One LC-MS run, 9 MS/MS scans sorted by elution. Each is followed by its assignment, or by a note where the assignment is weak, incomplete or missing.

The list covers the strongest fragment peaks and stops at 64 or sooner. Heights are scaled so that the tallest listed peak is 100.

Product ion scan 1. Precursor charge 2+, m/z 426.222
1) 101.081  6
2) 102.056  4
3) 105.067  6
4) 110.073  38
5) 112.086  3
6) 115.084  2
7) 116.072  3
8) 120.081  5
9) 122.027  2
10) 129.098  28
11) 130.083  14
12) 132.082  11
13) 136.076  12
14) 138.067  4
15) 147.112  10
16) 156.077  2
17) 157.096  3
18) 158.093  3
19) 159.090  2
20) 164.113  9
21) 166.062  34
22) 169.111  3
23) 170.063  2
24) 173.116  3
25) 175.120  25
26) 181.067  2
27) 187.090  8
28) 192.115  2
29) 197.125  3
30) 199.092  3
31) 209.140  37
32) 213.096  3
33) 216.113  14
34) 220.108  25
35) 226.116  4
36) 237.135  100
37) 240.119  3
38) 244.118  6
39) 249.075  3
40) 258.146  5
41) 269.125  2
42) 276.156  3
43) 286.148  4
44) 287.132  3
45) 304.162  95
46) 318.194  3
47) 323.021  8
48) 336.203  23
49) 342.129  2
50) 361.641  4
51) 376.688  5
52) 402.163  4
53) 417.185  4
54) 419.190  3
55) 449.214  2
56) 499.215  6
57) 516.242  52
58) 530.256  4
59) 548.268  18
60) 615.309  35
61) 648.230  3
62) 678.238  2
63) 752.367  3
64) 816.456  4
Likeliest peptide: HVPQNEK, 0.70 / anything else, 0.30
Matched peaks: 102.056 -> imm. E, 110.073 -> imm. H, 147.112 -> y1, 209.140 -> a2, 237.135 -> b2, 258.146 -> y2-18, 276.156 -> y2, 615.309 -> y5

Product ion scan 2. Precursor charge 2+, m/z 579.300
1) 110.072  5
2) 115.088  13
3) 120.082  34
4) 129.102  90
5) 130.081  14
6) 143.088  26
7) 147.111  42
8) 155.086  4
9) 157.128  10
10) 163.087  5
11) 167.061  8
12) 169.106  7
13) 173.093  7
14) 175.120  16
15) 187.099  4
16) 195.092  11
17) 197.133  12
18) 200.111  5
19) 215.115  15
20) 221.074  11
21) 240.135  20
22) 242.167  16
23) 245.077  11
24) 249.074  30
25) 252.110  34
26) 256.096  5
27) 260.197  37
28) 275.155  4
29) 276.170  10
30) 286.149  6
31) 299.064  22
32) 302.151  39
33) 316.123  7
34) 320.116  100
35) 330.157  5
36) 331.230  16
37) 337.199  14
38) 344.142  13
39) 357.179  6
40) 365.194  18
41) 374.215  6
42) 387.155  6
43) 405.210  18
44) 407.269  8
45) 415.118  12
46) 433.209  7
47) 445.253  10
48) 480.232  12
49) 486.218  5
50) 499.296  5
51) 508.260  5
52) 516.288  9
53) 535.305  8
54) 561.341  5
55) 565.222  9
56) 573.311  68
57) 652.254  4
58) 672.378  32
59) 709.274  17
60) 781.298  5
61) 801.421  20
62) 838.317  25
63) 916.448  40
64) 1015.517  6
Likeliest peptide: AAVDEVGAAAQR, 0.99
Matched peaks: 115.088 -> a2, 175.120 -> y1, 286.149 -> y2-17, 357.179 -> b4, 374.215 -> y3, 445.253 -> y4, 486.218 -> b5, 508.260 -> y10(2+), 516.288 -> y5, 573.311 -> y6, 672.378 -> y7, 801.421 -> y8, 916.448 -> y9, 1015.517 -> y10

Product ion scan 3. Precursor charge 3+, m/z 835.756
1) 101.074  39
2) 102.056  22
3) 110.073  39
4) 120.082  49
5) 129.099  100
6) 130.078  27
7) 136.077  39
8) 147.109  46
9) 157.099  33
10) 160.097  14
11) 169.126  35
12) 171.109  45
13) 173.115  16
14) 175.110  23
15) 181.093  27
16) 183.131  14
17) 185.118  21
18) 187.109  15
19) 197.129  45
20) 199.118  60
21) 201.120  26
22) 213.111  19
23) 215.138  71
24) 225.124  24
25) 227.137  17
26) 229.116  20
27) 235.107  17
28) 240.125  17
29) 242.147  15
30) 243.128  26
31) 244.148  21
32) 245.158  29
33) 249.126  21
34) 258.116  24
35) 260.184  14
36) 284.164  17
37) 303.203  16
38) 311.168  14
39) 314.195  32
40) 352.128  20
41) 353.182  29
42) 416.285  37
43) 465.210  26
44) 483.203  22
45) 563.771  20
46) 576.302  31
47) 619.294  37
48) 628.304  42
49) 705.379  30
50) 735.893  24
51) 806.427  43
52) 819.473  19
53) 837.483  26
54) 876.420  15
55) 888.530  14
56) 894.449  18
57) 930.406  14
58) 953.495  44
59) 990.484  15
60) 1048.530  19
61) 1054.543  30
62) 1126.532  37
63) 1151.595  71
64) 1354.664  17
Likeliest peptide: ELQEFKHVEDVPTFTSSDLGVK, 0.90
Matched peaks: 102.056 -> a1, 110.073 -> imm. H, 120.082 -> imm. F, 215.138 -> a2, 225.124 -> b2-18, 303.203 -> y3, 353.182 -> b3-18, 416.285 -> y4, 576.302 -> y11(2+), 619.294 -> b10-18(2+), 628.304 -> b10(2+), 705.379 -> y7, 806.427 -> y8, 894.449 -> b7-18, 953.495 -> y9, 1054.543 -> y10, 1151.595 -> y11, 1354.664 -> b11

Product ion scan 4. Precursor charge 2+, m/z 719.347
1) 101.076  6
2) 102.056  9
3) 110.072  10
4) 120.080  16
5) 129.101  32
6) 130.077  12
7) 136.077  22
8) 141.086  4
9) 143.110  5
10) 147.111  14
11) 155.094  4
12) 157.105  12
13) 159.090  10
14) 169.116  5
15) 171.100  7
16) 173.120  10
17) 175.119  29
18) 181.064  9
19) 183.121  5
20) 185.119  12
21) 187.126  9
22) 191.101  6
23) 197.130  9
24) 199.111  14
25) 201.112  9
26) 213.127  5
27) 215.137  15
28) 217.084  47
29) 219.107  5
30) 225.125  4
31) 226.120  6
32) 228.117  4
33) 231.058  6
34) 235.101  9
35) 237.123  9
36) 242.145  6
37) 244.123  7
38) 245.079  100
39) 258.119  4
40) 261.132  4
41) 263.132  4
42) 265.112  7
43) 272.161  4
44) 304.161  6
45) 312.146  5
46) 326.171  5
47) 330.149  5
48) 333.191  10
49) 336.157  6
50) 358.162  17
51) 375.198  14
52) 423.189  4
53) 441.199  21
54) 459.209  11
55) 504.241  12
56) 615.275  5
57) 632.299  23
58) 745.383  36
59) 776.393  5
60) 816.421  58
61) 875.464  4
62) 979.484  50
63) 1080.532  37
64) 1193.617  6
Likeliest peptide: DELTYALQEAER, 0.99
Matched peaks: 102.056 -> imm. E, 136.077 -> imm. Y, 175.119 -> y1, 217.084 -> a2, 245.079 -> b2, 304.161 -> y2, 336.157 -> internal-TYA, 358.162 -> b3, 375.198 -> y3, 441.199 -> b4-18, 459.209 -> b4, 504.241 -> y4, 615.275 -> y5-17, 632.299 -> y5, 745.383 -> y6, 816.421 -> y7, 979.484 -> y8, 1080.532 -> y9, 1193.617 -> y10

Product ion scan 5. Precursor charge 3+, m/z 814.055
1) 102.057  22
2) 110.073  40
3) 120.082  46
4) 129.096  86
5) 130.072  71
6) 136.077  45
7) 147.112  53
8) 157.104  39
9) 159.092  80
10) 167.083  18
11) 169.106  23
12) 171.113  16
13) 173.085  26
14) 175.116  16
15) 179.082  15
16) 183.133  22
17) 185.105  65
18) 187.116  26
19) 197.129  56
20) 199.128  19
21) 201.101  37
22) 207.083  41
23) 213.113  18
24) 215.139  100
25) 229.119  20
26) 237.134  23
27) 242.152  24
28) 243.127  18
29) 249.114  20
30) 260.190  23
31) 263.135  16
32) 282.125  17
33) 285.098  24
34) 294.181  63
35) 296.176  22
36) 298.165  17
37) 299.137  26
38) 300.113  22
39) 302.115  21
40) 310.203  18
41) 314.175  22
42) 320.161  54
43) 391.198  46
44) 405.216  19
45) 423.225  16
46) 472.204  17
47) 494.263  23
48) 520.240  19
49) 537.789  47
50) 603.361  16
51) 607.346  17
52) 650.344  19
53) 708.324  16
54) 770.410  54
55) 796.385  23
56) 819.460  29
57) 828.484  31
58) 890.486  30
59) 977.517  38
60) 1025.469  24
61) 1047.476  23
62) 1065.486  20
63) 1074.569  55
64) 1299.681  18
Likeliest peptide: EIAEEHQLDWDPSASETELLK, 0.90
Matched peaks: 102.057 -> a1, 110.073 -> imm. H, 147.112 -> y1, 159.092 -> imm. W, 215.139 -> a2, 314.175 -> b3, 472.204 -> internal-PSASE, 537.789 -> y10(2+), 890.486 -> y8, 977.517 -> y9, 1047.476 -> b9-18, 1065.486 -> b9, 1074.569 -> y10

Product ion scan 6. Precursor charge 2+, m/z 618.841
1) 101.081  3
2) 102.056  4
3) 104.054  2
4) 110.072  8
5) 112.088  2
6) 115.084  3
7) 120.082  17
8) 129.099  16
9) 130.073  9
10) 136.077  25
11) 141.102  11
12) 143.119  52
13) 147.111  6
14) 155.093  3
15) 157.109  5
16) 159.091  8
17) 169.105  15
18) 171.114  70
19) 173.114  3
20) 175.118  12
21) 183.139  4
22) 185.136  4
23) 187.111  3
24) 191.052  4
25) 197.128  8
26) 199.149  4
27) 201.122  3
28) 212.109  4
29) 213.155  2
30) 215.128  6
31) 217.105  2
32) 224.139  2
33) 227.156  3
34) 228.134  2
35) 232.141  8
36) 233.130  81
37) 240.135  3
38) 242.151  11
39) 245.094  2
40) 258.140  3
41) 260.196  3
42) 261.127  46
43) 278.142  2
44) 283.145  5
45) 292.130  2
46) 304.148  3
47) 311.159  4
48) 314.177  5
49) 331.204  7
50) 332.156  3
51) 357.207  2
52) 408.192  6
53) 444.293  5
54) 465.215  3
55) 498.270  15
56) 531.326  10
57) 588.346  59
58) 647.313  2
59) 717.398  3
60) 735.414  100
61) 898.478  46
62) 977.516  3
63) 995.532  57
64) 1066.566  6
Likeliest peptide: GLAPYFGSIVGR, 0.99
Matched peaks: 112.088 -> imm. R-17, 120.082 -> imm. F, 136.077 -> imm. Y, 143.119 -> a2, 157.109 -> y1-18, 171.114 -> b2, 175.118 -> y1, 201.122 -> internal-SI, 224.139 -> b3-18, 232.141 -> y2, 242.151 -> b3, 292.130 -> internal-FGS, 408.192 -> internal-PYF, 444.293 -> y4, 465.215 -> internal-PYFG, 498.270 -> y9(2+), 531.326 -> y5, 588.346 -> y6, 717.398 -> y7-18, 735.414 -> y7, 898.478 -> y8, 977.516 -> y9-18, 995.532 -> y9, 1066.566 -> y10

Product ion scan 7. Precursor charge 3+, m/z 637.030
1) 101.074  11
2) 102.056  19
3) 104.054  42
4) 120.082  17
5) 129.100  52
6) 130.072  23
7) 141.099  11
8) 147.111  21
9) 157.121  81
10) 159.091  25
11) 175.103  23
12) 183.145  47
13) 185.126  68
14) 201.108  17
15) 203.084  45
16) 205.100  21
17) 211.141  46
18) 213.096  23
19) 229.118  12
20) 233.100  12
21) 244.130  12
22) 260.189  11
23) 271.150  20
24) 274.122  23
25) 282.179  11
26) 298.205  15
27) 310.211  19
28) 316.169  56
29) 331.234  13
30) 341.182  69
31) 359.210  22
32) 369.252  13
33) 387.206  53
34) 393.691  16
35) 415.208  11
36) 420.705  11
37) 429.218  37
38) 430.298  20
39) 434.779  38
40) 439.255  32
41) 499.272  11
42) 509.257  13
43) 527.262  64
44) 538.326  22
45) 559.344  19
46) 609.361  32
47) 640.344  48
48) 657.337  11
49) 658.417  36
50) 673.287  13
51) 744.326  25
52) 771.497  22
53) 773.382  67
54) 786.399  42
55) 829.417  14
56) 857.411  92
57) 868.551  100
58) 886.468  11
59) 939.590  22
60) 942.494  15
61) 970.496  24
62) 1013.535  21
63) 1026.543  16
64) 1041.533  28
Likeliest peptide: IGRDSQEALAPLVEVALK, 0.99
Matched peaks: 102.056 -> imm. E, 147.111 -> y1, 282.179 -> internal-LAP, 310.211 -> internal-PLV, 331.234 -> y3, 393.691 -> b7(2+), 430.298 -> y4, 434.779 -> y8(2+), 439.255 -> internal-PLVE, 538.326 -> internal-PLVEV, 559.344 -> y5, 609.361 -> internal-PLVEVA, 657.337 -> b6, 658.417 -> y6, 771.497 -> y7, 829.417 -> a8, 857.411 -> b8, 868.551 -> y8, 939.590 -> y9, 942.494 -> a9, 970.496 -> b9, 1013.535 -> a10, 1041.533 -> b10

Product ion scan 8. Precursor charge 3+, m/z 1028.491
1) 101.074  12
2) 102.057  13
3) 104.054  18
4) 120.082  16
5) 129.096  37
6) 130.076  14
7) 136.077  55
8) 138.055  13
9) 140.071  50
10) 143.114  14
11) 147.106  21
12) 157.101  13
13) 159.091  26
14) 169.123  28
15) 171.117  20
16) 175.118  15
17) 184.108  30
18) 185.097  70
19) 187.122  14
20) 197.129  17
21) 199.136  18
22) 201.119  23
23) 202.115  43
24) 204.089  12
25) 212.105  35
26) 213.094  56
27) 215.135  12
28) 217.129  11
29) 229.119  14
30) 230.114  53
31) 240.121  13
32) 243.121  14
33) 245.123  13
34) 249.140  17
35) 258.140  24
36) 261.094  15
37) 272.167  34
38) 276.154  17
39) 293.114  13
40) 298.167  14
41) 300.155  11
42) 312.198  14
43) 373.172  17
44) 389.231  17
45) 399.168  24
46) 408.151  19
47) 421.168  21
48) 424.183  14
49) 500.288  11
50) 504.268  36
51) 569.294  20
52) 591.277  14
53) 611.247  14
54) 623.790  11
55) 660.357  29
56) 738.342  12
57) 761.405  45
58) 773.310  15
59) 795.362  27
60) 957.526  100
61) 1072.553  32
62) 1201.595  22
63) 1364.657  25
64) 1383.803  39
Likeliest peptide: QTPDWYKEQGIEMLYEDPVTGVDIEK, 0.90
Protein's organism: Solanum tuberosum
Matched peaks: 102.057 -> imm. E, 104.054 -> imm. M, 136.077 -> imm. Y, 159.091 -> imm. W, 197.129 -> internal-PV, 212.105 -> b2-18, 229.119 -> internal-DI, 230.114 -> b2, 276.154 -> y2, 293.114 -> internal-YE, 300.155 -> internal-GIE, 373.172 -> internal-TGVD, 399.168 -> internal-PDW, 424.183 -> b4-18, 504.268 -> y4, 569.294 -> internal-PVTGVD, 611.247 -> b5-17, 660.357 -> y6, 738.342 -> b12(2+), 761.405 -> y7, 957.526 -> y9, 1072.553 -> y10, 1201.595 -> y11, 1364.657 -> y12

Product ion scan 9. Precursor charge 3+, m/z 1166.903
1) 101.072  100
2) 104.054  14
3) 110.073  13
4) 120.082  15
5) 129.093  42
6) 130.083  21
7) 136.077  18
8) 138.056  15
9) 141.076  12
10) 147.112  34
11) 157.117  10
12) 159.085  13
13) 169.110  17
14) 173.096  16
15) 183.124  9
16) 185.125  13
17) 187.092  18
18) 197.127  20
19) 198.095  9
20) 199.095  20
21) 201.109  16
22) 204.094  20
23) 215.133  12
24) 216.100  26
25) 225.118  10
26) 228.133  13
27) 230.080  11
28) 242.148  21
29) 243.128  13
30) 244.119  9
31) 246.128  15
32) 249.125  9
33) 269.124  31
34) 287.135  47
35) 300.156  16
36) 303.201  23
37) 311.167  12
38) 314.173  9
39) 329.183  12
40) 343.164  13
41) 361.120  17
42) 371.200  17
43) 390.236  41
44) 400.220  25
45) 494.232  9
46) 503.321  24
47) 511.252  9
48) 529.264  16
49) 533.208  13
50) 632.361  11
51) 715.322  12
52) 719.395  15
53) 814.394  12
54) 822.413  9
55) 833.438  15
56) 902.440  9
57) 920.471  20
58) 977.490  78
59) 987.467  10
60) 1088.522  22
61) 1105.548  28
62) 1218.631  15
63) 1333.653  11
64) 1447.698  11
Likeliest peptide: ASQLEGEVSQLQHDLITAMNDLQGSNSELSGVK, 0.99
Protein's organism: Solanum tuberosum
Matched peaks: 101.072 -> imm. Q, 104.054 -> imm. M, 110.073 -> imm. H, 147.112 -> y1, 216.100 -> internal-SQ, 242.148 -> internal-QL, 269.124 -> b3-18, 287.135 -> b3, 300.156 -> internal-LEG, 303.201 -> y3, 329.183 -> internal-SQL, 343.164 -> internal-NDL, 361.120 -> internal-MND, 390.236 -> y4, 400.220 -> b4, 494.232 -> internal-LQHD, 503.321 -> y5, 511.252 -> b5-18, 529.264 -> b5, 632.361 -> y6, 715.322 -> b7, 719.395 -> y7, 814.394 -> b8, 833.438 -> y8, 920.471 -> y9, 977.490 -> y10, 1088.522 -> y11-17, 1105.548 -> y11, 1218.631 -> y12, 1333.653 -> y13, 1447.698 -> y14

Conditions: Species: Solanum tuberosum. Experimental condition: material: tuber tissue. Proteolysis was carried out with trypsin. The spectra were recorded on Q Exactive.